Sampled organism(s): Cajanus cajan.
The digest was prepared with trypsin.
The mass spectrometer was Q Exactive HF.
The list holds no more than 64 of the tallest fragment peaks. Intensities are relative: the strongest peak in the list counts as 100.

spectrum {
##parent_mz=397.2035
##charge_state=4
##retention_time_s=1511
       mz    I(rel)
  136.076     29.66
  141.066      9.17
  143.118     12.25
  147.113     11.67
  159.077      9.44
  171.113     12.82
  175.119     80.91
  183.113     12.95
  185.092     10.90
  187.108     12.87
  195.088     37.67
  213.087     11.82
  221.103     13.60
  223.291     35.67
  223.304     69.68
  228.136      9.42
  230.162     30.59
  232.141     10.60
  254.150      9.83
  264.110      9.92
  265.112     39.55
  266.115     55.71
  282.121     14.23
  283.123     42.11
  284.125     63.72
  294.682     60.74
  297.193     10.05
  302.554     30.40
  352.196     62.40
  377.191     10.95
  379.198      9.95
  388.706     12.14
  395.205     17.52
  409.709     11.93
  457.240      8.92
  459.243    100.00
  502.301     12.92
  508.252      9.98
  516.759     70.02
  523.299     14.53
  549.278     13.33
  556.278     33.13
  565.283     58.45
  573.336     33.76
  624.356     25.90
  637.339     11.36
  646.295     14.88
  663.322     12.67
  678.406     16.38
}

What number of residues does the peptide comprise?
A total of 14 residues.

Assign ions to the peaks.
141.066 GT-H2O internal
143.118 a2
159.077 GT internal
171.113 b2
175.119 y1
185.092 PD-CO internal
213.087 PD internal
230.162 y3++
254.150 b3-H2O
294.682 y4++
352.196 y5++
377.191 y9+++
409.709 y6++
457.240 b5
459.243 y7++
516.759 y8++
556.278 y9-H2O++
565.283 y9++

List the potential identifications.
LGTANPDVDDEKRR
ID confidence: 99%
Next best: nothing close

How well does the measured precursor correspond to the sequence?
The deviation from the calculated m/z of 397.2037 is -0.4 ppm.

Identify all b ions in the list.
b2 and b5.

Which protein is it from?
Nephrocystin-3 (KK1_025601, A0A151SCJ7), residues 656 to 669 (not unique: other genes encoding it, 1).

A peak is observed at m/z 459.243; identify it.
For m/z 459.243, the assignment is y7++: the last 7 residues (VDDEKRR), charge 2+.